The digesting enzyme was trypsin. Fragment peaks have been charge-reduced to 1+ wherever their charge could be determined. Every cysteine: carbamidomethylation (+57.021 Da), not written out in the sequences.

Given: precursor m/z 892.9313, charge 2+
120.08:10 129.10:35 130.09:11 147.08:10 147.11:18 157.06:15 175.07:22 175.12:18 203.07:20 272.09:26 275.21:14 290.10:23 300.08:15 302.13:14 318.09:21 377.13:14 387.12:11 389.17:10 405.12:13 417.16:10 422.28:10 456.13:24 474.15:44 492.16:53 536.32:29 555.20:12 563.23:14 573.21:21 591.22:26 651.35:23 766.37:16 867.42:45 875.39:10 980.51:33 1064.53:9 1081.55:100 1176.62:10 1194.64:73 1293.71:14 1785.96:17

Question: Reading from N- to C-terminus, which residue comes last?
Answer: Lysine, K.

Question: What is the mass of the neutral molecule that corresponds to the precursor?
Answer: The calculation (m/z − 1.00728) × 2 returns 1783.848 Da.

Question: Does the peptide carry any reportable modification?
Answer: Negative.

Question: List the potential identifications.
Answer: SSDSDVITLTDDNFKK
Estimated confidence: high

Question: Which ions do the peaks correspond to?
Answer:
147.11	y1
275.21	y2
422.28	y3
536.32	y4
651.35	y5
766.37	y6
867.42	y7
980.51	y8
1081.55	y9
1194.64	y10
1293.71	y11
175.07	b2
290.10	b3
377.13	b4
492.16	b5
591.22	b6
129.10	y1-H2O
130.09	y1-NH3
1064.53	y9-NH3
1176.62	y10-H2O
157.06	b2-H2O
272.09	b3-H2O
474.15	b5-H2O
573.21	b6-H2O
147.08	a2
563.23	a6
203.07	SD internal
300.08	DSD-H2O internal
302.13	SDV internal
318.09	DSD internal
405.12	SDSD internal
417.16	DSDV internal
120.08	F immonium

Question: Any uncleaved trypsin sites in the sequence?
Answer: Count: 1. Location: after K15.